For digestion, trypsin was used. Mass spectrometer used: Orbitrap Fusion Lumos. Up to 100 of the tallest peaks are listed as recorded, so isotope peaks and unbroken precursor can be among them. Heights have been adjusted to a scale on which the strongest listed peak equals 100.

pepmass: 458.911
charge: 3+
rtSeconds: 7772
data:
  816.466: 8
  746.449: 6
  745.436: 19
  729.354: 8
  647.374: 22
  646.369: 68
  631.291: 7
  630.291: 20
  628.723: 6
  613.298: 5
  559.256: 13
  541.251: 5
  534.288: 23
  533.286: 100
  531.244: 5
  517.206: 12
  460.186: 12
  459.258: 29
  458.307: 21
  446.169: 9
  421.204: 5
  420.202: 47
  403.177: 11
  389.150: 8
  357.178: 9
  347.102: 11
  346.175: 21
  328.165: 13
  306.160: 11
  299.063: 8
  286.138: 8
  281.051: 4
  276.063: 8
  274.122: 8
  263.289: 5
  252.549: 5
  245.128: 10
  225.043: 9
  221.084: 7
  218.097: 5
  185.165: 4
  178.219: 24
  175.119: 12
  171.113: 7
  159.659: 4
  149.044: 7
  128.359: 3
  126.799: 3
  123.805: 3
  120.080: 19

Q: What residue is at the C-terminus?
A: The residue is arginine (R).

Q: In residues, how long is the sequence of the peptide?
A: Residue count: 12.

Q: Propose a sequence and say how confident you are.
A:
1. LC(cam)DAVAVLLNMR - 0.99

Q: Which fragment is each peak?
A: 533.286 y4, 646.369 y5, 420.202 y3, 534.288 y4 isotope, 647.374 y5 isotope, 630.291 b6, 745.436 y6, 559.256 b5, 175.119 y1, 306.160 y2, 347.102 int(C(cam)DA), 403.177 y3-NH3, 446.169 int(C(cam)DAV), 357.178 int(DAVA), 389.150 b3, 729.354 b7, 274.122 b2, 286.138 int(DAV), 276.063 int(C(cam)D), 171.113 int(AV), 631.291 b6 isotope, 421.204 y3 isotope

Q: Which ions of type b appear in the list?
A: b2, b3, b5, b6 and b7.

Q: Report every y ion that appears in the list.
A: y1, y2, y3, y4, y5 and y6.

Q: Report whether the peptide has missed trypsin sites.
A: None were missed.